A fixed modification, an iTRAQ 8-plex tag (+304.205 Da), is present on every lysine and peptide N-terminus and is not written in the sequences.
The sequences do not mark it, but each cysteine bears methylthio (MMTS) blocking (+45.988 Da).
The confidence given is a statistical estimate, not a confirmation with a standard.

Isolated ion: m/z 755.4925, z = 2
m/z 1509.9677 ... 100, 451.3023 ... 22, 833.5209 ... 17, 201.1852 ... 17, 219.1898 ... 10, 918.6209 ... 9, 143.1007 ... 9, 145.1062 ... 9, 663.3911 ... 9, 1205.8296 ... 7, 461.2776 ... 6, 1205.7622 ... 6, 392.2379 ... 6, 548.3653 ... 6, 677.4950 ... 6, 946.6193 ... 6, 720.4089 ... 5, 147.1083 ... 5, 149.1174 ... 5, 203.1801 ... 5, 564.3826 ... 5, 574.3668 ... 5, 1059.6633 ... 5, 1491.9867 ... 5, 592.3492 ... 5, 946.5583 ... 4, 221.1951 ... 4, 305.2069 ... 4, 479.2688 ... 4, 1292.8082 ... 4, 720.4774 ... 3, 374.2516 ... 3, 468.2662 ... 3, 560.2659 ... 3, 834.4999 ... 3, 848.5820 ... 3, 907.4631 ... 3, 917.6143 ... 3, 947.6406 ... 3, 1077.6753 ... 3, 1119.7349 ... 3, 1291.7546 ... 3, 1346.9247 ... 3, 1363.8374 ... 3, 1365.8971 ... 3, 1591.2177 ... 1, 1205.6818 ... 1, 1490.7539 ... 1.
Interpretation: SSIAGLLLK
Est. probability: 0.99
Calculated monoisotopic mass: 1508.9751 Da
Bond coverage: 8 of 8
Peak labels: y3 677.4950, y6 918.6209, b1 392.2379, b2 479.2688, b3 592.3492, b4 663.3911, b5 720.4089, b7 946.5583, b8 1059.6633, y6-NH3(2+) 451.3023, p 1509.9677, tag ion 305.2069

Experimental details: Sample source (organism): Homo sapiens. Sample details: strain: Calu-3; material: cells. Enzyme used for proteolysis: trypsin. The experiment used TripleTOF 5600 as its mass spectrometer.